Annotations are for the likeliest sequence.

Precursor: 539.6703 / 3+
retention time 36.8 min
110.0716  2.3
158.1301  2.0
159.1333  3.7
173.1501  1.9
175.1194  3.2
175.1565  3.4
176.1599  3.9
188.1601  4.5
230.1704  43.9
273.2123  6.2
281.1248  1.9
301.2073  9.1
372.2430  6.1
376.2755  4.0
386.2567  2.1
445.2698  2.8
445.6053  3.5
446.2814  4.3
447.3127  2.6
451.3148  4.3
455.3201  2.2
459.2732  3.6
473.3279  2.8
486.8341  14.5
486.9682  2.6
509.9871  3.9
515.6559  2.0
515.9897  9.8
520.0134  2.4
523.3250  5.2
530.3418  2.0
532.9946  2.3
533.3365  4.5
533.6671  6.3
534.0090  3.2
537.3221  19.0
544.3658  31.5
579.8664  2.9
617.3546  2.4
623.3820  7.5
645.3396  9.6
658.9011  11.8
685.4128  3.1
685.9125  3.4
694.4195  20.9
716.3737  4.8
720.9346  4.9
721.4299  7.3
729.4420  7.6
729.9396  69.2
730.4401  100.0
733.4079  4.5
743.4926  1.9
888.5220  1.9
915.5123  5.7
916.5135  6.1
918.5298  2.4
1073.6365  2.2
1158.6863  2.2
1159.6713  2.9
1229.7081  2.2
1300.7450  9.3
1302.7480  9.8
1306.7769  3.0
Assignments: 447.31: y2 +K(+229.16)A, 544.37: y3 +P, 451.31: y4^2 +K(+229.16), 486.83: y5^2 +A, 579.87: y7^2 +GE, 623.38: y8^2 +S, 658.90: y9^2 +A, 301.21: b1 +(+229.16)-A, 372.24: b2 +A, 459.27: b3 +S, 645.34: b5 +GE, 716.37: b6 +A, 1073.64: b7 +K(+229.16), 537.32: b7^2, 273.21: a1, 533.67: prec-H2O^3, 230.17: tag ion
Candidate peptides:
1) (+229.16)-AASGEAK(+229.16)PK(+229.16)A, probability 99%
Formula: C63[13C]12H128N15[15N]3O20; Explained intensity: 34%; Bonds covered: 7 of 9; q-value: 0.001; Neutral mass: 1615.989 Da

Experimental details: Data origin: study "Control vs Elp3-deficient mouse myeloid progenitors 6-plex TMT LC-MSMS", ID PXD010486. Species of origin: Mus musculus. Peptides were generated by digestion with trypsin. The measurements were made on Q Exactive.